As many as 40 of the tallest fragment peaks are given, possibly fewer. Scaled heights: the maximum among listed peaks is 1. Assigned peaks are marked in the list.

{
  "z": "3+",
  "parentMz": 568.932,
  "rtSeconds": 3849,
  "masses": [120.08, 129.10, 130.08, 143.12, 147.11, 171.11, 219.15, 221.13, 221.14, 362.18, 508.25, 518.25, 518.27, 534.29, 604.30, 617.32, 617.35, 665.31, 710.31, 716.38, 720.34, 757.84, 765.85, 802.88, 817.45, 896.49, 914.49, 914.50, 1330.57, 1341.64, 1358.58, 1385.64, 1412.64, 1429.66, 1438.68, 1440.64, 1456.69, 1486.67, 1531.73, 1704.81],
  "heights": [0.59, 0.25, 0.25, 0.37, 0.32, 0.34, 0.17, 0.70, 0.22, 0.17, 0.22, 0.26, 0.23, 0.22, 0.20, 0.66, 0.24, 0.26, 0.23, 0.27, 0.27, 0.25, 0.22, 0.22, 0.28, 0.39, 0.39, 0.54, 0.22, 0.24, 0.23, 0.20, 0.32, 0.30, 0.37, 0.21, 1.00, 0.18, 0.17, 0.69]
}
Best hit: no confident match

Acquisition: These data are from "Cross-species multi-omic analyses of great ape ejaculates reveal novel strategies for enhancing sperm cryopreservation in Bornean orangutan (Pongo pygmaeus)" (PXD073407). The study covers Pan troglodytes and Pongo pygmaeus. Sample conditions: material: sperm cells. Proteins were cut into peptides with trypsin. Source instrument: Orbitrap Fusion.